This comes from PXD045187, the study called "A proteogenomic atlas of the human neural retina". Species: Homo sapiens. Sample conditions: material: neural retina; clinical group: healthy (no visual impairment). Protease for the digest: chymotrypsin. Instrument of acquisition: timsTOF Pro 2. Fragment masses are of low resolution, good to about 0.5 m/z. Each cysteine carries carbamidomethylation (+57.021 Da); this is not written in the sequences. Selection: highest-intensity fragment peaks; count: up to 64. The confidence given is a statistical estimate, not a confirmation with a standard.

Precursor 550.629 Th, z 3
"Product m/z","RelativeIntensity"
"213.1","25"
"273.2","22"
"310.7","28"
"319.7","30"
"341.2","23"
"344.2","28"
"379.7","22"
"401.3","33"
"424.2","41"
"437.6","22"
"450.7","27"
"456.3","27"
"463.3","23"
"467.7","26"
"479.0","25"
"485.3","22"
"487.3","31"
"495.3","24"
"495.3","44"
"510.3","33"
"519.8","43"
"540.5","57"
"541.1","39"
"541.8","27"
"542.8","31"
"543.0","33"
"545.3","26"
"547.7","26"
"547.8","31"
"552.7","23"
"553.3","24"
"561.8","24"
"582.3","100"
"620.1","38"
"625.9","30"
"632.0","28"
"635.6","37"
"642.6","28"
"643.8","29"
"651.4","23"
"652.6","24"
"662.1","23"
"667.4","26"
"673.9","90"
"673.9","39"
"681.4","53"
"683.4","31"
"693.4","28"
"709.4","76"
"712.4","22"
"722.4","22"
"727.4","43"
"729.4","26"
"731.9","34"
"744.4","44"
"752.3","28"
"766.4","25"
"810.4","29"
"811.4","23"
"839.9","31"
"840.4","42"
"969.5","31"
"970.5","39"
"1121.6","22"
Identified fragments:
495.3  y4
582.3  y5 +S
681.4  y6 +V
341.2  y6(2+)
810.4  y7 +E
1121.6  y10 +PTI
673.9  y12(2+) +PK
401.3  b4
727.4  b7 +KPT
840.4  b8 +I
969.5  b9 +E
485.3  b9(2+)
722.4  y13-H2O(2+)
662.1  b13-H2O(2+)
Candidate: TSDPKPTIEVSGKKY, 0.99
Modifications: none | Chemical formula: C73H120N18O25 | Monoisotopic mass: 1648.8672 Da | Protein: Glutathione reductase, mitochondrial (GSR, P00390) | Protein positions: 177-191 | Organism: Homo sapiens